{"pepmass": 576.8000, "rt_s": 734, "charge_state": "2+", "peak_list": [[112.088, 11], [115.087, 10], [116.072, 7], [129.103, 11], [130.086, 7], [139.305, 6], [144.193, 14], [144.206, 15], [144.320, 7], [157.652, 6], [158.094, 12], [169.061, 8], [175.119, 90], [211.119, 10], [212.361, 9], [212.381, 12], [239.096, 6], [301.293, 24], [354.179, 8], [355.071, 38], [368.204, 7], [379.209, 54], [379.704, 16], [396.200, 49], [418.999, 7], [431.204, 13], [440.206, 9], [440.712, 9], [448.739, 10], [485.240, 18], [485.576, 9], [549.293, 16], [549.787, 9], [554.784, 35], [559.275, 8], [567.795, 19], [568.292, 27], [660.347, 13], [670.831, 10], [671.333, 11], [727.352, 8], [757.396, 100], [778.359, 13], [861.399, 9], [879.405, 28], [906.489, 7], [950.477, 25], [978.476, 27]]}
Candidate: [Gln->pyro-Glu]-QGARPGGGNTVR [very strong, 99%]
PTMs: cyclisation to pyroglutamate on the N-terminus
Chemical formula: C46H77N19O16
Calculated mass: 1151.5796 Da
Cleavages seen: 6 of 11
Protein: Growth/differentiation factor 10 (GDF10, P55107)
Residues: 89-100
Taxon: Homo sapiens
Observed mass: 1151.585 Da
Order not fixed by the main ion series: Q1-G2, A3-R4, G6-N9
Fragment matches: y8 757.40 | y1 175.12 | b4 396.20 | b10 879.41 | precursor-NH3^2+ 568.29 | b11 978.48 | a11 950.48 | precursor-H2O^2+ 567.80 | y7 660.35 | b10-H2O^2+ 431.20 | b9 778.36 | y1-NH3 158.09 | immonium R-NH3 112.09 | y9-NH3^2+ 448.74 | b10-H2O 861.40 | b10^2+ 440.21 | b2 169.06 | a4 368.20

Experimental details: The sample was sourced from Homo sapiens. Enzymatic digestion was performed using trypsin. Run on Q Exactive HF-X, fragmented with HCD.